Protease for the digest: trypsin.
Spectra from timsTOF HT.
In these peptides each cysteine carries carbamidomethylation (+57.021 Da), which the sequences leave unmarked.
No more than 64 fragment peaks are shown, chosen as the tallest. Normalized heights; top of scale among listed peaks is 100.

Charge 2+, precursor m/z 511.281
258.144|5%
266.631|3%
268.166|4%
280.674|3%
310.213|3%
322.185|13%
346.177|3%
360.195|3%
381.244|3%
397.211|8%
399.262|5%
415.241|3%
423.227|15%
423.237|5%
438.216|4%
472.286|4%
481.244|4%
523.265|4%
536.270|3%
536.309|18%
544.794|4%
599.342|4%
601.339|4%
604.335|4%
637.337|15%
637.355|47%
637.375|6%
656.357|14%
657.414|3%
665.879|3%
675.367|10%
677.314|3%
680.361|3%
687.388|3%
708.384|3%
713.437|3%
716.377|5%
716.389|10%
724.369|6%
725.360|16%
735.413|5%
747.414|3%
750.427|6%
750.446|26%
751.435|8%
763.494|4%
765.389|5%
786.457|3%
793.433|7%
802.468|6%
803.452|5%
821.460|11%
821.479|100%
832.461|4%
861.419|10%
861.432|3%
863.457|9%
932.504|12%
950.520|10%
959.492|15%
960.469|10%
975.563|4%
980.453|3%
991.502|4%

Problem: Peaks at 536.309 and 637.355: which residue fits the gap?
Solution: A gap of 101.046 fits threonine (T), residue mass 101.048.

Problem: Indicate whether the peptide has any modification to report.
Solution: No, none.

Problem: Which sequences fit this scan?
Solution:
#1 AEALTLFEK 0.99

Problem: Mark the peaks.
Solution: 821.479 y7, 637.355 y5, 750.446 y6, 536.309 y4, 423.227 y3, 932.504 y8-H2O, 950.520 y8, 258.144 y2-H2O, 399.262 internal ALTL, 599.342 b6

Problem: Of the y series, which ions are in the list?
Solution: y3, y4, y5, y6, y7 and y8.

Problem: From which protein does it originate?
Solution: Tetratricopeptide repeat protein (D1631_17585, A0A3M7TKP4), residues 136 to 144 (shared; other genes: 1).

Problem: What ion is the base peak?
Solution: m/z 821.479 represents y7, namely the last 7 residues (ALTLFEK), charge 1+.